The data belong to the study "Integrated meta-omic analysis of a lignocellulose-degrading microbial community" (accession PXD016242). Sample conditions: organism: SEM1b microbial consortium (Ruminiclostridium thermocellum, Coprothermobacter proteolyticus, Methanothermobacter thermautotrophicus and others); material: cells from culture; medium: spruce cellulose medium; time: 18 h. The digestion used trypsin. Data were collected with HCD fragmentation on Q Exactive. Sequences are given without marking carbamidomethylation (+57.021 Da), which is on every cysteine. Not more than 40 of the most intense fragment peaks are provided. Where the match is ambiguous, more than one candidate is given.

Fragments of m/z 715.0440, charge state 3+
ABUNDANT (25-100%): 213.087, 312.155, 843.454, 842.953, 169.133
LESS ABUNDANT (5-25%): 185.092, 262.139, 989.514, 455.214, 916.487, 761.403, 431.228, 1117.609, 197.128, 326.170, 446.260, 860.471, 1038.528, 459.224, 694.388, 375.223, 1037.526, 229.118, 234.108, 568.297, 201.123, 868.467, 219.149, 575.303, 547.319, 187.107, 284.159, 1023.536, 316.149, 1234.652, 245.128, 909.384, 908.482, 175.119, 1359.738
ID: PDVFPVEELKEVSVEALDK, probability 99%
Calculated monoisotopic mass: 2142.1096 Da | Share of listed intensity explained: 86% | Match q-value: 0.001 | From protein: Aminotransferase, class I (COPRO5265_0556, B5Y814) | Protein positions: 41-59 | Organism: Coprothermobacter proteolyticus | Cleavage: one end was not made by the enzyme
Peak assignments:
169.133	int PV-28
185.092	a2
187.107	int VS
197.128	int PV
201.123	int VE-28
213.087	b2
229.118	int VE
245.128	int FP
262.139	y2
284.159	a3
312.155	b3
316.149	int EVS
326.170	int PVE
375.223	y3
431.228	a4
446.260	y4
455.214	int PVEE
459.224	b4
568.297	int PVEEL
575.303	y5
761.403	y7
842.953	y15^2+
843.454	y15^2+ 13C
860.471	y8
916.487	y16^2+
989.514	y9
1023.536	y18^2+
1117.609	y10
1359.738	y12